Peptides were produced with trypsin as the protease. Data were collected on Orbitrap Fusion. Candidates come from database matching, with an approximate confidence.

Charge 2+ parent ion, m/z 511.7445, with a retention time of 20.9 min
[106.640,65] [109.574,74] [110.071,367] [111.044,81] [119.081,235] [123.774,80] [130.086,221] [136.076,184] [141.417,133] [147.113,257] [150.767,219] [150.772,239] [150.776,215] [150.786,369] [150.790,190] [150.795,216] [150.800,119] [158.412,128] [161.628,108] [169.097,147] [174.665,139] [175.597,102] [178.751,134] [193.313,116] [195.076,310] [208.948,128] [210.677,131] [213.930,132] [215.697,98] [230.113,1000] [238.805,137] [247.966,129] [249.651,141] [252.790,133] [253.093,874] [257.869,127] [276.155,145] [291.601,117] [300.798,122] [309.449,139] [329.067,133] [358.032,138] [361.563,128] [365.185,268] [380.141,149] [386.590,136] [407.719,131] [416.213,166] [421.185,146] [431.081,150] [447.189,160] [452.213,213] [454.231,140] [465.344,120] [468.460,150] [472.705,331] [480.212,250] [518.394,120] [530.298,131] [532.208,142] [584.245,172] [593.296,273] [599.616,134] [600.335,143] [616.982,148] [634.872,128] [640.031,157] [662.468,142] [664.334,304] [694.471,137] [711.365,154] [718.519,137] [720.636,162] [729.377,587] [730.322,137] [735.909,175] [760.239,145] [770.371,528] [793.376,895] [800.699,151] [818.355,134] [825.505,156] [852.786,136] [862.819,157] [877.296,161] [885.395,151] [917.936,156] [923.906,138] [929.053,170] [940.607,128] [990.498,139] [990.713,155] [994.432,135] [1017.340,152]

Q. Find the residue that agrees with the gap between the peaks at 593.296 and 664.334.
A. The interval measures 71.038 and matches alanine (A), residue mass 71.037.

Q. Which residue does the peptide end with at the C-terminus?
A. Lysine (K).

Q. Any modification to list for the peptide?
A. Yes. Modification(s): oxidation on M8.

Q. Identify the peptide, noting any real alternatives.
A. TQEALDAM(ox)K
Match probability: 0.99
Competing matches: nothing close

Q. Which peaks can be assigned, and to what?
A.
y1-NH3: 130.086
y1: 147.113
b2: 230.113
y3: 365.185
y4-CH4SO: 416.213
int LDAM(ox): 447.189
y8-H2O++: 452.213
y4: 480.212
y5: 593.296
y6-CH4SO: 600.335
y6: 664.334
y7-CH4SO: 729.377
y7: 793.376

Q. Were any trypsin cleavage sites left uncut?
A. None.

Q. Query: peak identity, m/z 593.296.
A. m/z 593.296 represents y5, namely the last 5 residues (LDAMK), charge 1+.